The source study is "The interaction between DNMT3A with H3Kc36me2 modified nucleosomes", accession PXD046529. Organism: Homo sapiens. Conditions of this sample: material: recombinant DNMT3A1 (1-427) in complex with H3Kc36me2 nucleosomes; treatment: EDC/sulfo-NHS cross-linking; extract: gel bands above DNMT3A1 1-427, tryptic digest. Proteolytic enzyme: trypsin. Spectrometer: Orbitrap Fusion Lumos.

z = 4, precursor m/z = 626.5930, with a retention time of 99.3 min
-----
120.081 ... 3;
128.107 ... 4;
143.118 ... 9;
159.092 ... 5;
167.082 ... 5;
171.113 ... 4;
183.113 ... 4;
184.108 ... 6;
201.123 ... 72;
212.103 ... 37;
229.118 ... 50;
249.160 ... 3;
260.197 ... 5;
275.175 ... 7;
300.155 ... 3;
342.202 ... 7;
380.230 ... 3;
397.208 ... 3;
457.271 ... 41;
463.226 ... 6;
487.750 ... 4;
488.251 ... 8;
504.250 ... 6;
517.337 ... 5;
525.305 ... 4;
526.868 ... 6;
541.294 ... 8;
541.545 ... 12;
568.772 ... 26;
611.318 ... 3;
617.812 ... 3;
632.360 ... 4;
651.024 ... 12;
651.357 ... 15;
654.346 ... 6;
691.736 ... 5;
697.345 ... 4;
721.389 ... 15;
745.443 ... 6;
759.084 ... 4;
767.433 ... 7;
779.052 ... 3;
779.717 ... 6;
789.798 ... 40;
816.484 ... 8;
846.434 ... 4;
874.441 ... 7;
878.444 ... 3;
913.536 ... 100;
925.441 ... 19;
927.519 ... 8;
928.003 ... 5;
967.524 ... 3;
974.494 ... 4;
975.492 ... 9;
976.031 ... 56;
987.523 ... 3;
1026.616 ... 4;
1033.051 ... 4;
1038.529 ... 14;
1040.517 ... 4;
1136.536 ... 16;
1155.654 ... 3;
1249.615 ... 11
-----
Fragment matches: 260.197 = y2; 517.337 = y4; 632.360 = y5; 745.443 = y6; 816.484 = y7; 913.536 = y8; 457.271 = y8^2+; 1026.616 = y9; 1155.654 = y10; 976.031 = y16^2+; 651.024 = y16^3+; 1033.051 = y17^2+; 721.389 = y18^3+; 541.294 = y18^4+; 759.084 = y19^3+; 229.118 = b2; 342.202 = b3; 967.524 = y16-17^2+; 201.123 = a2; 184.108 = int(PN-28); 212.103 = int(PN); 300.155 = int(ALD); 380.230 = int(PPK(cam)); 397.208 = int(PALD); 525.305 = int(PALDK); 654.346 = int(PALDKE); 159.092 = Imm-W; 541.545 = y18^4+ isotope; 651.357 = y16^3+ isotope
Best match: DLLPNPPK(cam)TWEEIPALDKELK
How sure: weak
Other contenders: DLLPNPPKTWE(cam)EIPALDKELK (very weak)
Too few site-determining ions to place the modification firmly.